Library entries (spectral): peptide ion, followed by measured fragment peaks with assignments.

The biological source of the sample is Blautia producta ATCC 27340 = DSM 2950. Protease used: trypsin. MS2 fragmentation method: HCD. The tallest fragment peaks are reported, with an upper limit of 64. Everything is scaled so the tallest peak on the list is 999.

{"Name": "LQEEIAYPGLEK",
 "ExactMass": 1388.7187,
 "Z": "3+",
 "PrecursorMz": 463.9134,
 "mz": [101.071,102.055,110.071,116.070,117.116,119.049,120.080,129.102,130.049,130.086,133.060,136.075,140.738,147.112,148.059,155.080,156.076,157.095,157.133,159.076,166.085,169.133,173.128,175.118,183.112,185.090,185.163,186.123,187.107,197.127,201.123,215.138,230.114,231.096,234.145,234.176,240.133,241.080,242.149,244.129,244.165,246.155,258.144,259.092,268.166,272.161,276.153,360.027,369.213,386.211,397.208,432.223,446.258,458.295,500.231,540.185,543.315,595.720,606.301,666.092,706.370,713.449,741.497,1184.229],
 "RelativeIntensity": [125,433,274,125,58,73,534,500,219,172,88,999,59,288,111,165,80,62,72,90,60,74,232,155,79,66,281,91,61,104,296,64,93,71,64,132,88,91,125,98,93,75,95,90,77,233,58,132,71,151,121,62,181,124,105,65,431,86,71,62,71,264,68,75],
 "label": ["Q immonium","E immonium","","","","","","y1-H2O","","y1-NH3","","Y immonium","","y1","","","","","","","","","","","","","","","","","","","","","","","","","b2","","","","y2-H2O","","internal PGL","y5(2+)","y2","","","","internal PGLE","","y4","","b4","","y5","","","","y6","","",""]}
Est. probability: 99%